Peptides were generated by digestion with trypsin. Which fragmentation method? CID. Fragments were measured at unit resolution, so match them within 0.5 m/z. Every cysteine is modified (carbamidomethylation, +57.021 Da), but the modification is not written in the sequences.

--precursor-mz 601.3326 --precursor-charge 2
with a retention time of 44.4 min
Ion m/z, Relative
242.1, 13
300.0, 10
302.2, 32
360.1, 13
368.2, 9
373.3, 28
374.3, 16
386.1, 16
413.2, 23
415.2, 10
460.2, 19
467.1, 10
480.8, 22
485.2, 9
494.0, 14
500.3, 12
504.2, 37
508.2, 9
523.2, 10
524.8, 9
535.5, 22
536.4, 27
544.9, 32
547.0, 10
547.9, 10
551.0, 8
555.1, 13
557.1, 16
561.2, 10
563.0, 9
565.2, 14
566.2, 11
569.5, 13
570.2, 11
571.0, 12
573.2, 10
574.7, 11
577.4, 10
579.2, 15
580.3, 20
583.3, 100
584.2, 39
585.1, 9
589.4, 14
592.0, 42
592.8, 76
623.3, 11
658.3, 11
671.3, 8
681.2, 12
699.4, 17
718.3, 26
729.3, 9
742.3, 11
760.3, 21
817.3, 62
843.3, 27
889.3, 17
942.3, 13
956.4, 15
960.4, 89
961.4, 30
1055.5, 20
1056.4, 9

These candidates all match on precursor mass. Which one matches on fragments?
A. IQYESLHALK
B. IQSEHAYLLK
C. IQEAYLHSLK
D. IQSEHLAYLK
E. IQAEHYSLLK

E, peptide IQAEHYSLLK. Matched fragment ions of the b and y series: 6 for A, 9 for B, 8 for C, 7 for D and 14 for E.

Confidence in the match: 99%
Annotation: 373.3 is y3 +LLK, 460.2 is y4 +S, 623.3 is y5 +Y, 760.3 is y6 +H, 889.3 is y7 +E, 960.4 is y8 +A, 480.8 is y8^2+, 544.9 is y9^2+ +Q, 579.2 is b5, 942.3 is b8 +YSL, 1055.5 is b9 +L, 561.2 is b5-H2O, 242.1 is b2 or y2-H2O, 742.3 is b6 or y6-H2O, 592.0 is parent-H2O^2+, 961.4 is y8 isotope, 1056.4 is b9 isotope